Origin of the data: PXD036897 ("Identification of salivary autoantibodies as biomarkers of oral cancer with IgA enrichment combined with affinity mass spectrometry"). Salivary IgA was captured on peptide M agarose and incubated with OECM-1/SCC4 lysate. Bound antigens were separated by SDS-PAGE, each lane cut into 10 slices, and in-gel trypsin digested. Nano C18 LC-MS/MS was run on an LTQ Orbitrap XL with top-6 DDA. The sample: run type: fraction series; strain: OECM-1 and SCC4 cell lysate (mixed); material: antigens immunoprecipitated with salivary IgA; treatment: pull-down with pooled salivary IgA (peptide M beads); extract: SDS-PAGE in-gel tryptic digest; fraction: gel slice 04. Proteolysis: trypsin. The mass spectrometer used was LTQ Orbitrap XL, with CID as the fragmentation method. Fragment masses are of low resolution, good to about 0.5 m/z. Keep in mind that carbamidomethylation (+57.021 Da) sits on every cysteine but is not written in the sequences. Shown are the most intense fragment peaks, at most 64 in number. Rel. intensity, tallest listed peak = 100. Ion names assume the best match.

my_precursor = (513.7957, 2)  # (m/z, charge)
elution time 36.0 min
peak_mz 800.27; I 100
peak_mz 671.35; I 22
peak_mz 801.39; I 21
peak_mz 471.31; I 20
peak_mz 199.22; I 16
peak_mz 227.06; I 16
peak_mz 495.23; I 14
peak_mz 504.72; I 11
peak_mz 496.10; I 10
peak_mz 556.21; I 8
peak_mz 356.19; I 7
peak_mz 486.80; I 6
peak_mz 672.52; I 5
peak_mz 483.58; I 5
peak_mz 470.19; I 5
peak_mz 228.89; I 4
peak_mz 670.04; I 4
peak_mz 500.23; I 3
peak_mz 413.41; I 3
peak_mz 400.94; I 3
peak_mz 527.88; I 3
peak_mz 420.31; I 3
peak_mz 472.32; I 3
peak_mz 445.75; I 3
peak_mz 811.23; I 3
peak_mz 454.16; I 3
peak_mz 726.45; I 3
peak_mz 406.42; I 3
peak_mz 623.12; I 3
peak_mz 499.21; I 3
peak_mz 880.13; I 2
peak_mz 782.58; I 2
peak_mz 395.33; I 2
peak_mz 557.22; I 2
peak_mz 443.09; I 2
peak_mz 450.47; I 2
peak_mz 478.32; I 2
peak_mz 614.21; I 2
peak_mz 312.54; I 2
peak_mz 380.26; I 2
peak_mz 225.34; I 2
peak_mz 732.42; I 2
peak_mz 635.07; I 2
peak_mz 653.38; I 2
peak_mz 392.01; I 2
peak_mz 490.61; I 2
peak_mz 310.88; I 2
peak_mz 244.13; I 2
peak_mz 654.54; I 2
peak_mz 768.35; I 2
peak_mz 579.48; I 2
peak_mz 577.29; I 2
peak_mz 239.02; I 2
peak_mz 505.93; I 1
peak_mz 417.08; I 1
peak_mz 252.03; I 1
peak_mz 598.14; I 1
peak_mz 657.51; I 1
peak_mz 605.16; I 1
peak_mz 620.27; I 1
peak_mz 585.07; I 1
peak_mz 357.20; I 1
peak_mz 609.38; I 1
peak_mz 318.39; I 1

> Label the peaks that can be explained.
471.31	y4
614.21	y5 +E(+14.02)
671.35	y6 +G
800.27	y7 +E
227.06	b2 +II
413.41	b4 +EG
556.21	b5 +E(+14.02)
454.16	y4-NH3
395.33	b4-H2O
199.22	a2
504.72	prec-H2O^2
472.32	y4 13C
557.22	b5 13C
672.52	y6 13C
801.39	y7 13C

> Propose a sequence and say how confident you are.
IIEGE(+14.02)PNLK
Confidence: 90%
Close rivals: -